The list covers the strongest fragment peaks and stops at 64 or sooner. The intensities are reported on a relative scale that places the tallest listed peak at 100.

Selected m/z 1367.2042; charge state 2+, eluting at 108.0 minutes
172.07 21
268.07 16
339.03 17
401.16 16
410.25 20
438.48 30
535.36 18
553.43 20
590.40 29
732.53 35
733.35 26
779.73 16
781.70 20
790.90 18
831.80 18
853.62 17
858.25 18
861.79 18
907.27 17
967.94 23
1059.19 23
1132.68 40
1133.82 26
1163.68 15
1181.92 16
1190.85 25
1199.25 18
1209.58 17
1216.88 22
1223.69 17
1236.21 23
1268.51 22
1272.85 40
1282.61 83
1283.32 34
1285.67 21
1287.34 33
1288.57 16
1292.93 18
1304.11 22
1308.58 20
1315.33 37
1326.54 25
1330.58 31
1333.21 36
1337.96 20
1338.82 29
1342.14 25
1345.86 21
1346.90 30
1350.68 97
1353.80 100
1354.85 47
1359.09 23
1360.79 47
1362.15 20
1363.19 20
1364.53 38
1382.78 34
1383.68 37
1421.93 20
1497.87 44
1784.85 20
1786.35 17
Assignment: AVPGLGIDLIDTADSYGPFVSEDLIR - strong, 90%
Mods: none
Formula: C123H193N29O41
Theoretical neutral mass: 2732.3909 Da
Error: +1.1 ppm
Share of listed intensity explained: 19%
Order not shown by the fragments: A1-V2, P3-L5, G6-I10, D11-A13, S15-Y16, G17-V20, S21-R26
Annotation:
| m/z | ion |
|---|---|
| 438.48 | b5 |
| 590.40 | b7-18 |
| 732.53 | y6 |
| 1132.68 | y10 |
| 1133.82 | y10 iso1 |
| 1282.61 | y24^2+ |
| 1382.78 | y12 |
| 1497.87 | y13 |
| 1784.85 | y16 |

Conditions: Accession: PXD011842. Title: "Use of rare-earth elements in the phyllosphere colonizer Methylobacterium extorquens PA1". Species sampled: Methylorubrum extorquens PA1. Sample conditions: strain: PA1; material: bacterial cells; setting: in planta (Arabidopsis thaliana phyllosphere). Protein digestion was performed with trypsin. Instrument: Orbitrap Fusion (fragmentation by HCD). Low-resolution MS/MS; allow 0.5 m/z on fragment masses.